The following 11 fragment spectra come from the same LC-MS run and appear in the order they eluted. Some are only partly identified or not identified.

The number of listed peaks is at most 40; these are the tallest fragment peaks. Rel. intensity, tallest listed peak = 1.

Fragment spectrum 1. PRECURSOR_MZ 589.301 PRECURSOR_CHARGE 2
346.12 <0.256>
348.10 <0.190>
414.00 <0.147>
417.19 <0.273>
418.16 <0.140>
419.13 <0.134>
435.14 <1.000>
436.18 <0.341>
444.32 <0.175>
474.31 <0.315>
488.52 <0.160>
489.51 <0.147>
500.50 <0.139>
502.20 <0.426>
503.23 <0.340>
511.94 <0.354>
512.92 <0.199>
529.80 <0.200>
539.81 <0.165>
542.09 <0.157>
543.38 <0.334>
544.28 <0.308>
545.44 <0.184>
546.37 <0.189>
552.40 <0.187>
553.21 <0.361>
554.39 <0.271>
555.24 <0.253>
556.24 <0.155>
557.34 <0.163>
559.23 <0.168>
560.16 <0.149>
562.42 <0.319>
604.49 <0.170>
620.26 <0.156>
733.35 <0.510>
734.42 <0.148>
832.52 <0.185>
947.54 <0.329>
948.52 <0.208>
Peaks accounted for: no ion series assigned
Best candidate: no peptide assigned

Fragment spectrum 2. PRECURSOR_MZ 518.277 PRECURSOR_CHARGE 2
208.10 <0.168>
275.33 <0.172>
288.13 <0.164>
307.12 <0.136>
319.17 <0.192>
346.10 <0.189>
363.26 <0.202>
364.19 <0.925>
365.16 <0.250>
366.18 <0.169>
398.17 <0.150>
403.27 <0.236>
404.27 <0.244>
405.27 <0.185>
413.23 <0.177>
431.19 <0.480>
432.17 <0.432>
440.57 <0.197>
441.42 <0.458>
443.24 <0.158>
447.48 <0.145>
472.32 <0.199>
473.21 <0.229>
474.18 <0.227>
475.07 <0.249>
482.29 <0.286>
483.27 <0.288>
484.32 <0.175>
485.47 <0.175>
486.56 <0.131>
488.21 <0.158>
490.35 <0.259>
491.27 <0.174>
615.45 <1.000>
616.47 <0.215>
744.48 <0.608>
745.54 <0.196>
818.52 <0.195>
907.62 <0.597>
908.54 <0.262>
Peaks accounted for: b2-NH3 275.33 | b3-H2O 403.27 | b3-NH3 404.27 | b7²⁺ 431.19 | y5 615.45 | y5 iso1 616.47 | y6 744.48 | y6 iso1 745.54 | y7 907.62 | y7 iso1 908.54
Best candidate: KYEPLTER (probable)

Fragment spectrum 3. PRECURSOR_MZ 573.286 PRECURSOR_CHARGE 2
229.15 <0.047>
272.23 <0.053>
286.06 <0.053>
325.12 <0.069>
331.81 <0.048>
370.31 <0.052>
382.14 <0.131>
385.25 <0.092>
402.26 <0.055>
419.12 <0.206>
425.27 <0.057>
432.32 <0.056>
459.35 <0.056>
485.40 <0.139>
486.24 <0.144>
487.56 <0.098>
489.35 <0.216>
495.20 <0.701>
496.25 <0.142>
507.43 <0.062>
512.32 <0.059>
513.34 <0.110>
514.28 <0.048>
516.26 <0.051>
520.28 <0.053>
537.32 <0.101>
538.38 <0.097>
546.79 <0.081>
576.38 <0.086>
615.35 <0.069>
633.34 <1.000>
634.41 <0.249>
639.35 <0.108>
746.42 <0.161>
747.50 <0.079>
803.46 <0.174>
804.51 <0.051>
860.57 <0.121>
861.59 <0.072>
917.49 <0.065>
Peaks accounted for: b4-NH3 382.14 | b9²⁺ or y9-H2O²⁺ 486.24 | y9²⁺ 495.20 | b5 512.32
Best candidate: RGANLSNEER (probable)

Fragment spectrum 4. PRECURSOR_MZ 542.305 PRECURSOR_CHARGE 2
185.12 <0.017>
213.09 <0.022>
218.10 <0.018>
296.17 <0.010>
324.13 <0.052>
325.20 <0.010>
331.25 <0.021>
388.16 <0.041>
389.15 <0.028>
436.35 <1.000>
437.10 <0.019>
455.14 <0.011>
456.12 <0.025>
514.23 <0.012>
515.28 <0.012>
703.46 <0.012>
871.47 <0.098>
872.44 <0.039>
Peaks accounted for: b2 213.09 | y8²⁺ 388.16 | y9²⁺ 436.35 | y9 871.47 | y9 iso1 872.44
Best candidate: LVPAADSSPVK (favoured)

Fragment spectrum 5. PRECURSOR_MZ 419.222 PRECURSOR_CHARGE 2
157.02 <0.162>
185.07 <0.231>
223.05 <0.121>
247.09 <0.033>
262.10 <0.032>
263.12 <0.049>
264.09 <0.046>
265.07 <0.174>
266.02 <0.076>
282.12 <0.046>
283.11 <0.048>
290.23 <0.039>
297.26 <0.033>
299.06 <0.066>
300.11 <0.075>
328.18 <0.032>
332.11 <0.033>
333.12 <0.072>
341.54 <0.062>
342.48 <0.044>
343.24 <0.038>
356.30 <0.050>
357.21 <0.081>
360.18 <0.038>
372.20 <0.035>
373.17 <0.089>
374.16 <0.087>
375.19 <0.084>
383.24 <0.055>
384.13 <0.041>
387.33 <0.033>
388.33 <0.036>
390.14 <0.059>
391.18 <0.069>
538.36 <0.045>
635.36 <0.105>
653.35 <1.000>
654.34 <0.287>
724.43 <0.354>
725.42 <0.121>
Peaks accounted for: a2 157.02 | b2 185.07 | y2 262.10 | b3-H2O 282.12 | b3 300.11 | y3-H2O 357.21 | y4 538.36 | y5-H2O 635.36 | y5 653.35 | y5 iso1 654.34
Best candidate: AIDYIDK (probable)

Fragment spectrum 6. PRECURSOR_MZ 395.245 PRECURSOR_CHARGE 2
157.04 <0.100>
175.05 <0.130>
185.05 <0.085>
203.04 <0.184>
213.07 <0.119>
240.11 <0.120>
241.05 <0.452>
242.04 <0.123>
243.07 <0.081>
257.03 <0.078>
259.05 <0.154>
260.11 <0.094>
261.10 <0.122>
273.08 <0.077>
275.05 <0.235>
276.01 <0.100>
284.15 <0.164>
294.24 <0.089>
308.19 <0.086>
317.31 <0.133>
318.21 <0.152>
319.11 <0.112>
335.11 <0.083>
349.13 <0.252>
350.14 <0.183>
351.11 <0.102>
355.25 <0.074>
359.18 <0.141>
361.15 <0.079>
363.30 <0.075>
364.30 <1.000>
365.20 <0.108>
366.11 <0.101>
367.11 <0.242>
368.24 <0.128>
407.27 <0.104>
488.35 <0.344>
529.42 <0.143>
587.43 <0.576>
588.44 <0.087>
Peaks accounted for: y1-H2O 157.04 | y1 or a2 175.05 | b2-H2O 185.05 | b2 203.04 | b3-H2O 284.15 | y5²⁺ 294.24 | a4 361.15 | y4 488.35 | y5 587.43 | y5 iso1 588.44
Best candidate: TTVSILR (uncertain)

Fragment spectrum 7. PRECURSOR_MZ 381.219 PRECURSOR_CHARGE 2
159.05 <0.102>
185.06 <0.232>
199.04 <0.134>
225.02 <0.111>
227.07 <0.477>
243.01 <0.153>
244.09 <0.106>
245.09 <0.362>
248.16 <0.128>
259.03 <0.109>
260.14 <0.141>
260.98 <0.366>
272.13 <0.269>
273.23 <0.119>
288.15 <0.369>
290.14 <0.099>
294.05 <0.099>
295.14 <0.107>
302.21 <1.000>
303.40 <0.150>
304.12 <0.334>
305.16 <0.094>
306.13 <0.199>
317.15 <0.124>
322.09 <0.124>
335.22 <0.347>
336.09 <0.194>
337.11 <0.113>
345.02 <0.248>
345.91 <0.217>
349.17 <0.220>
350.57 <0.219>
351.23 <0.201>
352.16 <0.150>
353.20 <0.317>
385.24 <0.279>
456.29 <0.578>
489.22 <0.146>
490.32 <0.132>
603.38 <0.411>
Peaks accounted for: b2 159.05 | y2 272.13 | b3-H2O 288.15 | y5²⁺ 302.21 | b3 306.13 | y3 385.24 | y4 456.29 | y5 603.38
Best candidate: ASFALPR (probable)

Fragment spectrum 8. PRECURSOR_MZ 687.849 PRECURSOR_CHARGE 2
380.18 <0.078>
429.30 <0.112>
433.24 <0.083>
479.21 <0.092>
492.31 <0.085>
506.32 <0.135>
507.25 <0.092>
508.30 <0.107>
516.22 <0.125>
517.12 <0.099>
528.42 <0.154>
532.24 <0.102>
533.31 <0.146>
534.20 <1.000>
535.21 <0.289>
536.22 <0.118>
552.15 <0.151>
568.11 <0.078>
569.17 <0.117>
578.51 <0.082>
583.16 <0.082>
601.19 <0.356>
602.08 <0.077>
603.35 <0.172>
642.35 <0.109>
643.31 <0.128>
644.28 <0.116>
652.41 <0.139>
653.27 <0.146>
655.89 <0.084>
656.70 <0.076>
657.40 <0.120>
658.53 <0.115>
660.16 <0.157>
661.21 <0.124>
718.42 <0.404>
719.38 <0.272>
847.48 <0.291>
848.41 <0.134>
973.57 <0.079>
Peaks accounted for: b4 429.30 | b5 528.42 | y5-NH3 533.31 | y12²⁺ 652.41 | b6 657.40 | y7 718.42 | y8 847.48 | y8 iso1 848.41
Best candidate: AVEEVEPAFGQAK (favoured)

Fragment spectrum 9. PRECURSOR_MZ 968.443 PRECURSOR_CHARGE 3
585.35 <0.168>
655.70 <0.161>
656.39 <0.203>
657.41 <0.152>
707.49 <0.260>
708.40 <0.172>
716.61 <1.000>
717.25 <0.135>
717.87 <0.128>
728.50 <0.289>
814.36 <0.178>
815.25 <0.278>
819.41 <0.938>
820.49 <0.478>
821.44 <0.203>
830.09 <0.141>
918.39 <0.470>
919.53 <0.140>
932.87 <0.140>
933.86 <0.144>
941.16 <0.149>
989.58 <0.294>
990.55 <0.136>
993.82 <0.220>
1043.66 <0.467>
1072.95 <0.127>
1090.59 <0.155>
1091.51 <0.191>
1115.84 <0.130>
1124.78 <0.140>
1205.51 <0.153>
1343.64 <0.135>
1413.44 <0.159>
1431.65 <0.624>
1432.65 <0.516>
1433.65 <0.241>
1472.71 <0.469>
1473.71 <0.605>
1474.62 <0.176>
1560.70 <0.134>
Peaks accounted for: no ion series assigned
Best candidate: no reliable match

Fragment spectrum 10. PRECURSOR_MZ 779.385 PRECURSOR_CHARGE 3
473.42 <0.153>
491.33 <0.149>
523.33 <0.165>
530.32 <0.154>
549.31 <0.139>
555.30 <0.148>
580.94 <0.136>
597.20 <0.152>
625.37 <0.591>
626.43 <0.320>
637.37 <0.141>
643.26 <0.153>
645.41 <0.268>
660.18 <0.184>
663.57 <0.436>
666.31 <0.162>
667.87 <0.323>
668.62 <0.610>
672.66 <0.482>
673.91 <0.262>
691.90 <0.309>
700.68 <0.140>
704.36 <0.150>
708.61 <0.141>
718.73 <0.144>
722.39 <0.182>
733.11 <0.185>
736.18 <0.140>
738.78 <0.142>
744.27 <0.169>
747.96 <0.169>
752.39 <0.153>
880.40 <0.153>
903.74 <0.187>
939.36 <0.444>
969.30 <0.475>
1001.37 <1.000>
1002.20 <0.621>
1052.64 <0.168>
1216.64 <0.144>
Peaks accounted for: no ion series assigned
Best candidate: no confident match

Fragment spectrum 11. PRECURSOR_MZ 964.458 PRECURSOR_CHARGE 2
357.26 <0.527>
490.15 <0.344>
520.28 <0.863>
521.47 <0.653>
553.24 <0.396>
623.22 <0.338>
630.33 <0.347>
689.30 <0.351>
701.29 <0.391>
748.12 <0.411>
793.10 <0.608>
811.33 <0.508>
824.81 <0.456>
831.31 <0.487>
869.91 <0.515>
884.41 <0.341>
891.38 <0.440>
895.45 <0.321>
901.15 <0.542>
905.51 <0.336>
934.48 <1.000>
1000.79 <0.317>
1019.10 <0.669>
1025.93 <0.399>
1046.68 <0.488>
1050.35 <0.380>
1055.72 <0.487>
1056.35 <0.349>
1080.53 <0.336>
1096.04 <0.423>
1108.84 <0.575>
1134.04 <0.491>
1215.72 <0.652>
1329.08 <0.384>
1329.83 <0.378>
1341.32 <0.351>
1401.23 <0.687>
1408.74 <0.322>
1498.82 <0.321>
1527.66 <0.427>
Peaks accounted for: no ion series assigned
Best candidate: unassigned

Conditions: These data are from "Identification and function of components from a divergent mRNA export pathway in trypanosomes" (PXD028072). This sample is of Trypanosoma cruzi Dm28c origin. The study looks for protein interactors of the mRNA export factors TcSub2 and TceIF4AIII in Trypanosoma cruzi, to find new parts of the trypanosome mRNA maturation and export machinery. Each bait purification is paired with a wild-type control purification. Affinity-purified proteins were run into 4–12% NuPAGE gel, silver-stained, excised and digested in-gel with trypsin; peptides were analysed by nano LC-MS/MS on C18 with an Orbitrap (data-dependent CID). The sample: strain: Dm28c; treatment: pull-down bait TceIF4AIII. Proteins were cut into peptides with trypsin. The mass spectrometer used for acquisition was LTQ Orbitrap XL ETD. Low-resolution MS/MS; allow 0.5 m/z on fragment masses.